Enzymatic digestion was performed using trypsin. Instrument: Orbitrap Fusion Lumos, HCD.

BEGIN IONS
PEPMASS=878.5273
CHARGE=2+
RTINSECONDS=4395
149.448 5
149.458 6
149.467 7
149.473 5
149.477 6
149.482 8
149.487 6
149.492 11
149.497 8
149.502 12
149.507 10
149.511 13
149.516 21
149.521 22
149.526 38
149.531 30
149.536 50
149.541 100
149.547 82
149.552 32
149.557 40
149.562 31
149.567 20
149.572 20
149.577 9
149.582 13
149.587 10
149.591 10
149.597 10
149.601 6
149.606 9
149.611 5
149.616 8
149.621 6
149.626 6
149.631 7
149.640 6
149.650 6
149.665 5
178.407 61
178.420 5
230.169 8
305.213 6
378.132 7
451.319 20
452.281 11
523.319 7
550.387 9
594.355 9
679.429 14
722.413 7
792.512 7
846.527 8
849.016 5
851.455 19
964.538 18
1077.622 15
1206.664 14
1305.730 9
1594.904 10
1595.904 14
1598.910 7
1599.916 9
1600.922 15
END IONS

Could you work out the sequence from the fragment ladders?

Precursor m/z = 878.5273, charge = 2+, neutral mass = 1755.040 Da.

Series: y; read from: C-terminus; start: water plus a proton (19.018):
y1 451.319: +432.301 = K(+304.21)
y2 550.387: +99.068 = V
y3 679.429: +129.042 = E
y4 792.512: +113.083 = L/I
Last y ion to whole peptide (MH+): 963.54 = a gap, not read here

With a proton (1.007) as the starting point, the b ladder from the N-terminus reads:
b1 452.281: +451.274 = F with the terminal +304.21
b2 523.319: +71.038 = A
b3 594.355: +71.036 = A
b4 722.413: +128.058 = Q
b5 851.455: +129.042 = E
b6 964.538: +113.083 = L/I
b7 1077.622: +113.084 = L/I
b8 1206.664: +129.042 = E
b9 1305.730: +99.066 = V
Subtract the last b ion from the whole peptide (MH+, less water): 432.31 = K(+304.21)

Match: (tmtpro)-FAAQELIEVK(tmtpro), calculated mass 1755.043 Da. Telling L from I takes more than these masses.

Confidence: 0.99
Fragment matches:
m/z 451.319: y1+
m/z 550.387: y2+
m/z 679.429: y3+
m/z 792.512: y4+
m/z 452.281: b1+
m/z 523.319: b2+
m/z 594.355: b3+
m/z 722.413: b4+
m/z 851.455: b5+
m/z 964.538: b6+
m/z 1077.622: b7+
m/z 1206.664: b8+
m/z 1305.730: b9+
m/z 305.213: intact tag